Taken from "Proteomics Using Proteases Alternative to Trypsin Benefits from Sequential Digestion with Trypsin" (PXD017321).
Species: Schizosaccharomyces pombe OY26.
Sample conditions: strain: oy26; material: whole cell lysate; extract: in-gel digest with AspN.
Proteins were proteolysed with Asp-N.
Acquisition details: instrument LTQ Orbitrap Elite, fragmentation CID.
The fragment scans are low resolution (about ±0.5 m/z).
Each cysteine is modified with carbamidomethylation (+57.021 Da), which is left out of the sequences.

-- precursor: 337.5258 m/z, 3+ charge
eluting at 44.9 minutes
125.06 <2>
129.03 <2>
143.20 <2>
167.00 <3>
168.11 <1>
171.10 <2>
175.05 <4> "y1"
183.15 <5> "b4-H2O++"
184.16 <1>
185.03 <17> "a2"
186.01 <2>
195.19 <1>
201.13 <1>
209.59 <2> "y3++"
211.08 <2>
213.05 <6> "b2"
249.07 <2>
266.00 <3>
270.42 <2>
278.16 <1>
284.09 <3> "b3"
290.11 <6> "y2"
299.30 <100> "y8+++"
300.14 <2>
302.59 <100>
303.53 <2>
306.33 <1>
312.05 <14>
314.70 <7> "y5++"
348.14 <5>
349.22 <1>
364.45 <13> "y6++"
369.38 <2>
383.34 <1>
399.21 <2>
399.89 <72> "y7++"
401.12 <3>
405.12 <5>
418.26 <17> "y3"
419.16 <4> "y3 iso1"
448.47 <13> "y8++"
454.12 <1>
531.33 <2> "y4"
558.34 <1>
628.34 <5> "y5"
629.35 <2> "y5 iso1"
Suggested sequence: DPAVPIKDR
ID confidence: 99%
Elemental formula: C44H75N13O14 | Calculated mass: 1009.5556 Da | Bonds covered: 8 of 8 | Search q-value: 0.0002 | Protein's organism: Schizosaccharomyces pombe | Neutral mass: 1009.556 Da | Residues the ladder does not order: none